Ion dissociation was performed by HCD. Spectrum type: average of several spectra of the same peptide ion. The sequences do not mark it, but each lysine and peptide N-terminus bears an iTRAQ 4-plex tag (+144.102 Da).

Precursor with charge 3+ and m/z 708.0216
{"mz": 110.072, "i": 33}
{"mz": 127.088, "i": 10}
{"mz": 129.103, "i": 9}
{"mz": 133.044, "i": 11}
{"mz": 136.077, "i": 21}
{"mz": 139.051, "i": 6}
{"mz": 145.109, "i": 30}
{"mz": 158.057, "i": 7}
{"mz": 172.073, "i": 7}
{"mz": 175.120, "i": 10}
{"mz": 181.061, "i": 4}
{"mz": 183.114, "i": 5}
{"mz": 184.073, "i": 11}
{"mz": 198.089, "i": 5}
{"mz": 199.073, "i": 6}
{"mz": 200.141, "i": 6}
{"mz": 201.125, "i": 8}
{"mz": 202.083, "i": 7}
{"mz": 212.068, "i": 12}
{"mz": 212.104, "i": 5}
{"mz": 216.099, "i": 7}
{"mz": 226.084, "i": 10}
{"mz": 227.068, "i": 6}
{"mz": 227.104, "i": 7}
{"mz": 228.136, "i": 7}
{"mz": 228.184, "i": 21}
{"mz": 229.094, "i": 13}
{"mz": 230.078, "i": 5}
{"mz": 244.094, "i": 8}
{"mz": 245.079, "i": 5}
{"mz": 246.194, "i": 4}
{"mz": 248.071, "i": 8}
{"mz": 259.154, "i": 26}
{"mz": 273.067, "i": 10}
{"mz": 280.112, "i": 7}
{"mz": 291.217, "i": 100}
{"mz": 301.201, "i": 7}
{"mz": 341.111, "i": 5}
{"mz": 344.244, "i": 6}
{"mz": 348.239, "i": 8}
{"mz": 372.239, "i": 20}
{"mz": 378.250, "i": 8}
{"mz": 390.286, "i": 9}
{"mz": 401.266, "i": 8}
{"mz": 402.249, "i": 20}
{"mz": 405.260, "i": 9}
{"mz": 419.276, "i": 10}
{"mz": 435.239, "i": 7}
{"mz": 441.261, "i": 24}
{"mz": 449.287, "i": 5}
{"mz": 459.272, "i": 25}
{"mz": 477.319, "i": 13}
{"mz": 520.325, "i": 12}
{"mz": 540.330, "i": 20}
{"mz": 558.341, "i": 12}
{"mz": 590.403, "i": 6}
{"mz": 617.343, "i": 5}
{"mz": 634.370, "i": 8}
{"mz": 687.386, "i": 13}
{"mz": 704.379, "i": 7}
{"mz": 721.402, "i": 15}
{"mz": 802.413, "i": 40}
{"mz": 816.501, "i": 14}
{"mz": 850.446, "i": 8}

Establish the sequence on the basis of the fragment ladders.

A neutral mass of 2121.043 Da follows from the precursor at m/z 708.0216 with charge 3+.

From the C-terminus, the y series, with water plus one proton (19.018) as its origin:
y1 291.217: +272.199 = K(+144.10)
y2 419.276: +128.059 = Q
y3 520.325: +101.049 = T
y4 634.370: +114.045 = N
y5 721.402: +87.032 = S
y6 850.446: +129.044 = E
Last y ion to MH+: 1271.60 = a gap of unknown composition

Stepping through the b ions from the N-terminus, beginning from a proton (1.007):
b1 259.154: +258.147 = N with the terminal +144.10
b2 372.239: +113.085 = L/I
b3 459.272: +87.033 = S
b4 558.341: +99.069 = V
b5 687.386: +129.045 = E
b6 802.413: +115.027 = D

Between the cleavages of b 802.413 and y 850.446, by the precursor mass: 470.20 = a gap of unknown composition

What the steps support is NLSVED{470.20}ESNTQK; they leave the rest open. L is written for L/I.

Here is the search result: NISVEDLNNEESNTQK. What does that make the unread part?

- LNNE: calculated 470.213, observed 470.20
Its calculated mass is 2121.043 Da, and the precursor gives 2121.043.

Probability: 0.99
Ion assignments:
* 145.109 = cleaved tag
* 183.114 = int. IS-18
* 184.073 = int. SN-18
* 198.089 = int. NT-18
* 200.141 = int. LN-28
* 201.125 = int. IS
* 202.083 = int. SN
* 216.099 = int. NT
* 226.084 = int. NE-18
* 227.068 = int. ED-18
* 228.136 = int. LN
* 229.094 = int. NN
* 244.094 = int. NE
* 245.079 = int. ED
* 259.154 = b1
* 291.217 = y1
* 344.244 = a2
* 372.239 = b2
* 401.266 = y2-18
* 402.249 = y2-17
* 419.276 = y2
* 441.261 = b3-18
* 459.272 = b3
* 520.325 = y3
* 540.330 = b4-18
* 558.341 = b4
* 617.343 = y4-17
* 634.370 = y4
* 687.386 = b5
* 704.379 = y5-17
* 721.402 = y5
* 802.413 = b6
* 850.446 = y6